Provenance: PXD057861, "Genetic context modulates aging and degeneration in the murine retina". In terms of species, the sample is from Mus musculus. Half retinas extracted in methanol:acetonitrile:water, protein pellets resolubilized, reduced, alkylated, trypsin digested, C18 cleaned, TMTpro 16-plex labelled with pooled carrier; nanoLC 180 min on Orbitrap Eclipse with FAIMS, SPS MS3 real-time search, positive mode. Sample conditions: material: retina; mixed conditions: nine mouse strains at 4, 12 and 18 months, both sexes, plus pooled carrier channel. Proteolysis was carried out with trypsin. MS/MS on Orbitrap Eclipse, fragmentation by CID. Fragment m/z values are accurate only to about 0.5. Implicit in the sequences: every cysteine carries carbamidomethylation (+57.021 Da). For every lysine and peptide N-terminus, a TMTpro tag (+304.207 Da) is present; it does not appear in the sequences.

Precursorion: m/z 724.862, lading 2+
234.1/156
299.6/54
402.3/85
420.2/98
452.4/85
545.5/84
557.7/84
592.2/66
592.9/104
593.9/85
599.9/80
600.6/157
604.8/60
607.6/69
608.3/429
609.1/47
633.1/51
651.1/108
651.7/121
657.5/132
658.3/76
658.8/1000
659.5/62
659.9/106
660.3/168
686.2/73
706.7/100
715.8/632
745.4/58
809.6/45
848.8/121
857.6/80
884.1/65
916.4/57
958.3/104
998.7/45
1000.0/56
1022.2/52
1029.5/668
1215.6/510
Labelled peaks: 234.1 y2 | 420.2 y3 | 715.8 parent-18^2 | 916.4 b4 | 958.3 y7 | 1029.5 b5 | 1215.6 b6
Top candidate: WFDYLWTN, probability 0.95
Mods: only the fixed ones
Molecular formula: C66[13C]7H94N12[15N]2O17
Calculated mass: 1447.7097 Da
Backbone bonds with an ion: 4 of 7
Observed mass: 1447.709 Da